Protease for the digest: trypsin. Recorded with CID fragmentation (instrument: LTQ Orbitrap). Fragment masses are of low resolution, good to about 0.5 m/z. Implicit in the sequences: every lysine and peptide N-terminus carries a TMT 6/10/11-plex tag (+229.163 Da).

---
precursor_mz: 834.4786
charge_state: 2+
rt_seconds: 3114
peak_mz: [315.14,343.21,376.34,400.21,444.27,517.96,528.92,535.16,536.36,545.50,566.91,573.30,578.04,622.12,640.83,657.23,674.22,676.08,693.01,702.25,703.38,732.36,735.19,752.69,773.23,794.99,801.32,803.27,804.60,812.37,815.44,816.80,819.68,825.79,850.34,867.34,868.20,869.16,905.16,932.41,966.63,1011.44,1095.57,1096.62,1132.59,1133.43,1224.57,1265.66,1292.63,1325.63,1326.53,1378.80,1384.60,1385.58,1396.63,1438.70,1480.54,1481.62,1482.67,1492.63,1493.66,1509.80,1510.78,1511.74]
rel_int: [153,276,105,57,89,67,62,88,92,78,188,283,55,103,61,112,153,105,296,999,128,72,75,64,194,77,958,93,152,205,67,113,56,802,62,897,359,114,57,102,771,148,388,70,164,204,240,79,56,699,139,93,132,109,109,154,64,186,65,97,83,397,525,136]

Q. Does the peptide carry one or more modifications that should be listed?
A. Modifications to report: none.

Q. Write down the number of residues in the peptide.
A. Number of residues: 13.

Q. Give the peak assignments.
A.
a1 315.14
b1 343.21
b2 444.27
b3 573.30
y6 657.23
b4 702.25
b4 isotope 703.38
b5 801.32
precursor-H2O++ 825.79
y8-NH3 850.34
y8 867.34
y8 isotope 868.20
y9 966.63
b7 1011.44
y10 1095.57
y10 isotope 1096.62
y11 1224.57
b10-H2O 1265.66
y12 1325.63
y12 isotope 1326.53
b11-H2O 1378.80
b11 1396.63

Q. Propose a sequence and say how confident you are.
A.
* LTEEVPLGQSIPR	almost certain

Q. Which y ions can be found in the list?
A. y6, y8, y9, y10, y11 and y12.

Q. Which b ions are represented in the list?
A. b1, b2, b3, b4, b5, b7 and b11.

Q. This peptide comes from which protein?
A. E3 ubiquitin-protein ligase RNF31 (RNF31, Q96EP0), residues 1057 to 1069.

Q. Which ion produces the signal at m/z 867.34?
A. m/z 867.34, ion y8, the last 8 residues (PLGQSIPR), charge 1+.